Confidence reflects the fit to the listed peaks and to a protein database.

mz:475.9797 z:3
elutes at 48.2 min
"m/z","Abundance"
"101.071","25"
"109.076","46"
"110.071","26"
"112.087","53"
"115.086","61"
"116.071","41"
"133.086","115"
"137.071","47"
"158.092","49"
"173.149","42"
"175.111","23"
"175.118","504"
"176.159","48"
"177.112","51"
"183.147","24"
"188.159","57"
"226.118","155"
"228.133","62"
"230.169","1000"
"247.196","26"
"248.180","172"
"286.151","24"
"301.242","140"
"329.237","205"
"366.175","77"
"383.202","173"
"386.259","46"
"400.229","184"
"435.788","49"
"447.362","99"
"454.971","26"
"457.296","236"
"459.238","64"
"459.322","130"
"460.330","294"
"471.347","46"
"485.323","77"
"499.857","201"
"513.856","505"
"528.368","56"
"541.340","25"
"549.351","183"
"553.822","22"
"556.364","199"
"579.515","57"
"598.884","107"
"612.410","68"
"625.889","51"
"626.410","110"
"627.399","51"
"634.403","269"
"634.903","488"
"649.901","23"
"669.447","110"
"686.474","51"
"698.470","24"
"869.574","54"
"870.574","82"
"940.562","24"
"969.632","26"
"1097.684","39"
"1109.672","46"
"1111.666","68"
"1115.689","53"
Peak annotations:
101.071: immonium Q
112.087: immonium R-NH3
158.092: y1-NH3
175.118: y1
230.169: cleaved tag
286.151: y2-NH3
301.242: a1
329.237: b1
383.202: y3-NH3
400.229: y3
435.788: y5^2
457.296: b2
485.323: y6^2
513.856: b5^2
528.368: a3
549.351: y7^2
556.364: b3
626.410: b7^2
669.447: b4
698.470: internal-QVLK[TMT6plex]
870.574: y5
969.632: y6
Putative IDs:
1. [TMT6plex]-VQVLK[TMT6plex]PQR - 99%
PTMs: a TMT 6/10/11-plex tag on the N-terminus and a TMT 6/10/11-plex tag on K5
Calculated monoisotopic mass: 1424.9233 Da
Precursor mass error: -4.2 ppm
Explained intensity: 54%
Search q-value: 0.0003
Protein match: DNA helicase B (Helb, Q6NVF4)
Location: 88-95
Precursor neutral mass: 1424.917 Da
Stretches of unproven order: P6-Q7

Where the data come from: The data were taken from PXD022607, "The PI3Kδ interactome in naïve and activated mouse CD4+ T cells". Organism(s): Mus musculus. Enzyme used for proteolysis: trypsin. Instrument and fragmentation method: Q Exactive Plus, HCD.